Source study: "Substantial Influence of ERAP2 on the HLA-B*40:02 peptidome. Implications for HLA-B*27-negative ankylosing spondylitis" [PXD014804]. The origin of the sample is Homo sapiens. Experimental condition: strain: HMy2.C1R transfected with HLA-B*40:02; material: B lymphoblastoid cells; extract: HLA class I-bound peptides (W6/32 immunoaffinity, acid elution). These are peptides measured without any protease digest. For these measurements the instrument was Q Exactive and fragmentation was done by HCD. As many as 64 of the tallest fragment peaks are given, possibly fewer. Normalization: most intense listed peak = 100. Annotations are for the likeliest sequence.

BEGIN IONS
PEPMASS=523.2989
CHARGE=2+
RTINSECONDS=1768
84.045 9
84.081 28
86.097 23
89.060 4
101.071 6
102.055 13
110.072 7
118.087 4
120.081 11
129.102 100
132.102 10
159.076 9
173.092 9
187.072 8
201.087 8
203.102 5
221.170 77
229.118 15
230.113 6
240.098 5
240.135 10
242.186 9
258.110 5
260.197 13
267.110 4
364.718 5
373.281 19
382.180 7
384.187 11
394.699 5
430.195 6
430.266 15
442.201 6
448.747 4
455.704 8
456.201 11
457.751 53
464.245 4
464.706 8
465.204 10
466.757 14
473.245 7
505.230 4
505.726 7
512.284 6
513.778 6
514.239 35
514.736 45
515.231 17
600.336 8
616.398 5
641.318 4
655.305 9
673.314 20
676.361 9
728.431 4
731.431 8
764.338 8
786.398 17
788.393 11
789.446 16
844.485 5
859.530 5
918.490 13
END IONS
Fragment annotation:
84.045  imm. E-H2O
84.081  imm. K-NH3
86.097  imm. L/I
102.055  imm. E
132.102  y1
159.076  a2
187.072  b2
242.186  y2-H2O
260.197  y2
373.281  y3
430.195  b4
430.266  y7++
448.747  b8-H2O++
457.751  b8++
616.398  y5
655.305  b6-H2O
673.314  b6
731.431  y6
786.398  b7
859.530  y7
Call: GEKDKDLKL
Confidence in the match: near certain
Modifications: none | Molecular formula: C45H80N12O16 | Monoisotopic mass: 1044.5815 Da | Error: +1.6 ppm | Intensity explained: 33% | Cleavages seen: 6 of 8 | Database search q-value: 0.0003 | Source protein: DENN domain-containing protein 5B (DENND5B, Q6ZUT9) | Taxon: Homo sapiens | Precursor neutral mass: 1044.583 Da | Order not shown by the fragments: G1-E2, K5-D6